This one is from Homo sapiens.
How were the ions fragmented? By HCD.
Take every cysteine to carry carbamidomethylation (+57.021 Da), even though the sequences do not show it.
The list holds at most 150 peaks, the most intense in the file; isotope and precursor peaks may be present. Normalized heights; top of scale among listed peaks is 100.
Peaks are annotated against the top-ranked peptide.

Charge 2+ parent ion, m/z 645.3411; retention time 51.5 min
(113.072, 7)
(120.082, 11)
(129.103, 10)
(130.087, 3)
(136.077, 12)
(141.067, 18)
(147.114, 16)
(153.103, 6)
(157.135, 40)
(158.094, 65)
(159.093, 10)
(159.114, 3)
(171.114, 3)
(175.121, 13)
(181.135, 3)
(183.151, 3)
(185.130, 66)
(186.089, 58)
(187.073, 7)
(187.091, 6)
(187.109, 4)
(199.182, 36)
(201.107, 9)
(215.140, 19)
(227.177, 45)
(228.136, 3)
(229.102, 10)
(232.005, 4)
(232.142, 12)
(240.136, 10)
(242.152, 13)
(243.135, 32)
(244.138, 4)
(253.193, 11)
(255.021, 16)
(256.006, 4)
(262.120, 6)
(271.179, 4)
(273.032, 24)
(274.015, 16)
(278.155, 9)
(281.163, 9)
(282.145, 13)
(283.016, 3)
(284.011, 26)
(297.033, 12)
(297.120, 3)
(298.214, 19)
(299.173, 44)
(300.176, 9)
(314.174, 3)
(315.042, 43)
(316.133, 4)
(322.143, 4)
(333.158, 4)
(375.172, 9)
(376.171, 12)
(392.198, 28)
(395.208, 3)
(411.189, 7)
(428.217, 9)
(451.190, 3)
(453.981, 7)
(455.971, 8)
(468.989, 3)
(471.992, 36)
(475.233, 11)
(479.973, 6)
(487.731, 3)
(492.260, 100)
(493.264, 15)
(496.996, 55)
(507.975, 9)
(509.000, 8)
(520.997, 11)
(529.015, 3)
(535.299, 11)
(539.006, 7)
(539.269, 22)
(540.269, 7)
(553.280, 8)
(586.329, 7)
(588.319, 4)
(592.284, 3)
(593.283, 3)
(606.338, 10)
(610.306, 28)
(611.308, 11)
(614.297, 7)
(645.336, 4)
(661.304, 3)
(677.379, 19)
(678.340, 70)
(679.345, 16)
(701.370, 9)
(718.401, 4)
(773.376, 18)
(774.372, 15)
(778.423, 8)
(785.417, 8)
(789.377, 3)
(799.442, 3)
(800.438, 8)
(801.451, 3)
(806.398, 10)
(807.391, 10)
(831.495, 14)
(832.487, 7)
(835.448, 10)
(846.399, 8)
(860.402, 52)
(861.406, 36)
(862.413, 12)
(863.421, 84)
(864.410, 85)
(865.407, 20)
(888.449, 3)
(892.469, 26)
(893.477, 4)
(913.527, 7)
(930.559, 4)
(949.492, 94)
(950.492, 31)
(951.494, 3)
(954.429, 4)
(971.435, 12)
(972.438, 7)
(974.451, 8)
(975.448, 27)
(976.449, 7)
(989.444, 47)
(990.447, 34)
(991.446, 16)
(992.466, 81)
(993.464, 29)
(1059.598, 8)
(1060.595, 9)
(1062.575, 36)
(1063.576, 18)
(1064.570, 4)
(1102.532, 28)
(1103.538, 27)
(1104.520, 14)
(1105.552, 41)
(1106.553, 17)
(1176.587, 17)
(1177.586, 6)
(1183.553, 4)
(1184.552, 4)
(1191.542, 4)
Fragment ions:
175.121,y1 +R
232.142,y2 +G
395.208,y3 +Y
492.260,y4 +P
678.340,y5 +W
806.398,y6 +Q
863.421,y7 +G
992.466,y8 +Q(deam)
1105.552,y9 +L
553.280,y9 2+
1176.587,y10 +A
185.130,b2 +LA
298.214,b3 +L
158.094,y1-NH3
475.233,y4-NH3
789.377,y6-NH3
846.399,y7-NH3
157.135,a2
645.336,precursor 2+
314.174,int(ALQ(deam))
428.217,int(LQ(deam)GQ)
136.077,Imm-Y
159.093,Imm-W
493.264,y4 13C
679.345,y5 13C
993.464,y8 13C
1106.553,y9 13C
1177.586,y10 13C
Hits:
1. LALQ(deam)GQWPYGR | 85%
2. LALQGQ(deam)WPYGR | 15%
Too few site-determining ions to place the modification firmly.
Molecular formula: C60H88N16O16
Precursor error: +8.7 ppm
Share of listed intensity explained: 30%
Backbone bonds with an ion: 10 of 10
From protein: C3a anaphylatoxin chemotactic receptor (C3AR1, Q16581)
Taxon: Homo sapiens